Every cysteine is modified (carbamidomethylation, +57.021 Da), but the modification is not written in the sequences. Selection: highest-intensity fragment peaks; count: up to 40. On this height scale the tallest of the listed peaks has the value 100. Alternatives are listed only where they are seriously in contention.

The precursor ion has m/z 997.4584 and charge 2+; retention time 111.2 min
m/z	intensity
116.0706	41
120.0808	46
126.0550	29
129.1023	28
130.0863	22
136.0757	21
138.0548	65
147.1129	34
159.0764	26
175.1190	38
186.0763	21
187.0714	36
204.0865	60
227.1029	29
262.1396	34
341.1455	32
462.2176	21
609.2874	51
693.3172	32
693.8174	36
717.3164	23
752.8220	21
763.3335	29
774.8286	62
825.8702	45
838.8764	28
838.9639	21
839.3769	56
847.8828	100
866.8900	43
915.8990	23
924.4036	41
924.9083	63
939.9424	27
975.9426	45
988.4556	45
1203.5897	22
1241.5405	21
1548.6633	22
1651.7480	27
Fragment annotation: 147.11 is y1 | 262.14 is y2 | 462.22 is y4 | 609.29 is y5 | 1203.59 is y11 | 847.88 is y15++ | 939.94 is y17++ | 187.07 is b2 | 129.10 is y1-H2O | 130.09 is y1-NH3 | 838.88 is y15-H2O++ | 839.38 is y15-NH3++ | 159.08 is a2 | 988.46 is parent-H2O++ | 120.08 is imm F
Sequences that fit:
* DAIPENLPPLTADFAEDK + a calcium ion in place of two protons (+37.947 Da) (site open), low

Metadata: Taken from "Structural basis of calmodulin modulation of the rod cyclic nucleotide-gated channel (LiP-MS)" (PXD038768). Source species: Bos taurus. Limited proteolysis coupled to mass spectrometry (LiP-MS) was used to map structural changes in the rod cyclic nucleotide-gated channel when it binds calmodulin, directly in native bovine rod outer segment membranes. Membrane suspensions were incubated with increasing amounts of calmodulin (0-3 ug) and briefly digested with proteinase K (LiP), or mock-treated with water as trypsin-only controls, in quadruplicates. Sample conditions: material: rod outer segment membranes. The peptides result from digestion with trypsin. Instrument: Orbitrap Exploris 480; fragmentation: HCD.